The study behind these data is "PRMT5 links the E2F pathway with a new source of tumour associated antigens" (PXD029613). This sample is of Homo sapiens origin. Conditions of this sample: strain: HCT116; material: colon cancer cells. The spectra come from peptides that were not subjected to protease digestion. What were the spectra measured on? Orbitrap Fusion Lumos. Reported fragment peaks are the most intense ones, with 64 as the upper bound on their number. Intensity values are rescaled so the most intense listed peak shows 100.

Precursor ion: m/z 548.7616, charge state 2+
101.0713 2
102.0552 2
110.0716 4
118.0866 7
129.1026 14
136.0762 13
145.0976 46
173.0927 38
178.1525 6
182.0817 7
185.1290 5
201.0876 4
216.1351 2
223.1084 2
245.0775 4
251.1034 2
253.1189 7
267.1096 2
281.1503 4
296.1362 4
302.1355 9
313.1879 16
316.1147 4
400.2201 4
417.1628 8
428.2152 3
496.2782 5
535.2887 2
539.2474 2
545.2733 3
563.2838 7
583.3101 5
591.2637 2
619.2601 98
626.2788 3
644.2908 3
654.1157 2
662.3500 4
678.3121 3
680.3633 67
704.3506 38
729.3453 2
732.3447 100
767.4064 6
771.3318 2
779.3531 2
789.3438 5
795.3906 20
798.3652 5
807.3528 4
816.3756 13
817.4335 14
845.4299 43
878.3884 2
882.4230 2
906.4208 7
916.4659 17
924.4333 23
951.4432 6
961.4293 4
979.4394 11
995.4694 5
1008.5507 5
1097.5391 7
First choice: TAEDPSKSYV (99%)
Chemical formula: C47H73N11O19
Monoisotopic mass: 1095.5084 Da
Error: +0.2 ppm
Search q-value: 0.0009
Protein match: Histone acetyltransferase type B catalytic subunit (HAT1, O14929)
Stretches of unproven order: none
Ion assignments: {"680.3633": "y6", "145.0976": "a2", "173.0927": "b2", "924.4333": "y8", "795.3906": "y7", "313.1879": "internal PSK", "816.3756": "b8", "136.0762": "imm Y", "979.4394": "b9", "302.1355": "b3", "417.1628": "b4", "906.4208": "y8-H2O", "563.2838": "internal PSKSY", "118.0866": "y1", "951.4432": "a9", "995.4694": "y9", "583.3101": "y5", "798.3652": "b8-H2O", "496.2782": "y4", "281.1503": "y2", "400.2201": "internal PSKS", "961.4293": "b9-H2O", "316.1147": "internal AED", "662.3500": "y6-H2O", "428.2152": "internal DPSK", "102.0552": "imm E", "729.3453": "b7"}